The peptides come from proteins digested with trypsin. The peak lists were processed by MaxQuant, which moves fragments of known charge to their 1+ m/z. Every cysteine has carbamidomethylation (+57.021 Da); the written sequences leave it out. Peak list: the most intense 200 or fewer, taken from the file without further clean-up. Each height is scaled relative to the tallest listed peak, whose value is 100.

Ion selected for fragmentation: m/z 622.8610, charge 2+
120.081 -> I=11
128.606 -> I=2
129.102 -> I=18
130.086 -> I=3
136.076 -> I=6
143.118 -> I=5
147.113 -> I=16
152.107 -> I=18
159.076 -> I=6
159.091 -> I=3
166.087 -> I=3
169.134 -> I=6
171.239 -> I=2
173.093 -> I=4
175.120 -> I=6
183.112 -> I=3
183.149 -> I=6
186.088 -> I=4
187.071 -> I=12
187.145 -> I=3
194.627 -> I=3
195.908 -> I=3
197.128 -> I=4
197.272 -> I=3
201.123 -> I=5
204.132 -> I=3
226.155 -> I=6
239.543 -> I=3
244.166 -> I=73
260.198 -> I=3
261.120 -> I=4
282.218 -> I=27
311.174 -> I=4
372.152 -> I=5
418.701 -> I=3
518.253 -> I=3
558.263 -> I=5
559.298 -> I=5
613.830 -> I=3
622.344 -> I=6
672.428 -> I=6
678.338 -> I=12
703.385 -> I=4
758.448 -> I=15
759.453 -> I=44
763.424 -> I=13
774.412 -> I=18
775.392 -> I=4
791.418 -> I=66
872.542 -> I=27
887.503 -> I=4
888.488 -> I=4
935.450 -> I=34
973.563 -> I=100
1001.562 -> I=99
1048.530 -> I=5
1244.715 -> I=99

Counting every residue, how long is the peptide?
11 residues long.

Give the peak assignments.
{"120.081": "Imm-F", "129.102": "y1-H2O", "130.086": "y1-NH3", "136.076": "Imm-Y", "147.113": "y1", "226.155": "y2-H2O", "244.166": "y2", "678.338": "b6", "763.424": "a7", "791.418": "b7", "888.488": "b8", "973.563": "a9", "1001.562": "b9", "1244.715": "precursor"}

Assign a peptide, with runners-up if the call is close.
RFPGYGLPLPK
Posterior probability: 98%